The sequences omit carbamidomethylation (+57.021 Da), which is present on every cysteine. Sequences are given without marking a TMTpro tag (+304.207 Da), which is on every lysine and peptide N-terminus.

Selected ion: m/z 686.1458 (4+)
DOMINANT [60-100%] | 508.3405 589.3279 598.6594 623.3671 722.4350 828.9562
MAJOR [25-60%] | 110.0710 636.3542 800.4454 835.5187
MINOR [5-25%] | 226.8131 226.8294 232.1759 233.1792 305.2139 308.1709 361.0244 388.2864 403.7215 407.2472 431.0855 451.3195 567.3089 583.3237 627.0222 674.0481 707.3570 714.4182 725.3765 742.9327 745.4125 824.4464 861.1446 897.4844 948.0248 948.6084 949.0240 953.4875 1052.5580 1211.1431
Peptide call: FDGTVEVKDGHLIVN[+0.9840]GK
Est. probability: 0.99
Calculated monoisotopic mass: 2740.5581 Da | Share of listed intensity explained: 77% | Bond coverage: 14 of 16 | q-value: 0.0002 | Observed mass: 2740.554 Da
What each peak is: {"451.3195": "y1+", "508.3405": "y2+", "623.3671": "y3+", "722.4350": "y4+", "835.5187": "y5+", "948.6084": "y6+", "567.3089": "b2+", "725.3765": "b4+", "824.4464": "b5+", "953.4875": "b6+", "1052.5580": "b7+", "742.9327": "b8++", "800.4454": "b9++", "828.9562": "b10++", "897.4844": "b11++", "598.6594": "b11+++", "636.3542": "b12+++", "674.0481": "b13+++", "745.4125": "b15+++", "308.1709": "internal GHL", "110.0710": "immonium H", "305.2139": "tag ion"}

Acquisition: The proteins underwent trypsin digestion. MS/MS acquired on Orbitrap Fusion Lumos.